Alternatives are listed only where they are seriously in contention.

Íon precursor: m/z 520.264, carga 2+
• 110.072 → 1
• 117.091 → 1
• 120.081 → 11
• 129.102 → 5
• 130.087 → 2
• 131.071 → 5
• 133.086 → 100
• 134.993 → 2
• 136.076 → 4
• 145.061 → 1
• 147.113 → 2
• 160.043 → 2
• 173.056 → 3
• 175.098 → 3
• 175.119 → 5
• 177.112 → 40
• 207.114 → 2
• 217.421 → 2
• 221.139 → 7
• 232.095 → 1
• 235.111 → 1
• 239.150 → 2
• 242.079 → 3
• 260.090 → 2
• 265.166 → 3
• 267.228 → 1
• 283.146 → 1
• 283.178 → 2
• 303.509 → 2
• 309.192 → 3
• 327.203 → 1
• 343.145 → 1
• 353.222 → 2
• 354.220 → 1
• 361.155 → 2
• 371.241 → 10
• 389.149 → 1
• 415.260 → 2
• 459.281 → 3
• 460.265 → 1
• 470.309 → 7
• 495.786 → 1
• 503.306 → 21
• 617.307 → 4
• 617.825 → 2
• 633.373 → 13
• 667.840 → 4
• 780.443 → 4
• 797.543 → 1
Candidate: DGSFYVPVR
Reliability: 99%
Calculated mass: 1038.5134 Da
Backbone bonds with an ion: 6 of 8
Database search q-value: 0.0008
Protein match: Stalk domain-containing protein (KB449_08190, A0ABT6TGJ7)
Order taken from the database: D1-G2, P7-V8
Explained peaks: 633.373 y5; 120.081 imm F; 371.241 y3; 470.309 y4; 175.119 y1; 780.443 y6; 136.076 imm Y; 173.056 b2; 242.079 b3-H2O; 260.090 b3; 389.149 b4-H2O; 232.095 a3; 145.061 a2

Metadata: The sample is from Cohnella sp. Recorded for this sample: strain: 56 VKM B-36720; genome: JAZDQE000000000; material: culture supernatant (secretome); extract: in-gel tryptic digest. Proteins were subjected to digestion with trypsin. MS2 spectra: HCD, acquired on Q Exactive HF.